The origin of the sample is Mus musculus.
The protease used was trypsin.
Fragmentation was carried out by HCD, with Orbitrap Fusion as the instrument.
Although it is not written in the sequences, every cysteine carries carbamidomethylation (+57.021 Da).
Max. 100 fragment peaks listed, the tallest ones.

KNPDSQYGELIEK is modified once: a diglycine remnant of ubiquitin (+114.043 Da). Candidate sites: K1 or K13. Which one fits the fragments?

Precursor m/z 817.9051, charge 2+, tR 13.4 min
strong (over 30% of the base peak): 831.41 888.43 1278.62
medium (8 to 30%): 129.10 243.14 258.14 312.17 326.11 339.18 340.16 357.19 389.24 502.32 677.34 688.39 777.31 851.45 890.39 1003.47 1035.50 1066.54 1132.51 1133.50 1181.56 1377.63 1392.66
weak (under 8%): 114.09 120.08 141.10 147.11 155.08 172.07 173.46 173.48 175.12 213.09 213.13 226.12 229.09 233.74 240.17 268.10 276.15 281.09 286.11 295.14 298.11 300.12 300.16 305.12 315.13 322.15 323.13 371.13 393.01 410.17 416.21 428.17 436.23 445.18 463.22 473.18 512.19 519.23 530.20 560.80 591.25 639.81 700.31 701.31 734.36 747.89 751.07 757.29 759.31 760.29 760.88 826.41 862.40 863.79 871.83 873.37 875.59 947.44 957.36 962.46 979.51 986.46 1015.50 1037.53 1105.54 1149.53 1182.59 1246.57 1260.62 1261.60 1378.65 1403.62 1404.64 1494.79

The modification lies on K1, hence K[+114.0429]NPDSQYGELIEK. There is a fit between y7 at 851.45, y9 at 1066.54 and y11 at 1278.62 and K1, and none between y7 at 851.45, y9 at 1066.54 and y11 at 1278.62 and K13.

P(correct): 99%
Peak assignments:
y1-H2O	129.10
y1	147.11
y2-H2O	258.14
y2	276.15
internal PDS	300.12
b2-H2O	339.18
b2-NH3	340.16
b2	357.19
y3	389.24
b3-H2O	436.23
internal YGEL	463.22
y4	502.32
y11²⁺	639.81
y6	688.39
y7	851.45
b7	947.44
y8	979.51
y9	1066.54
b9	1133.50
y10	1181.56
b10	1246.57
y11-H2O	1260.62
y11-NH3	1261.60
y11	1278.62
y12	1392.66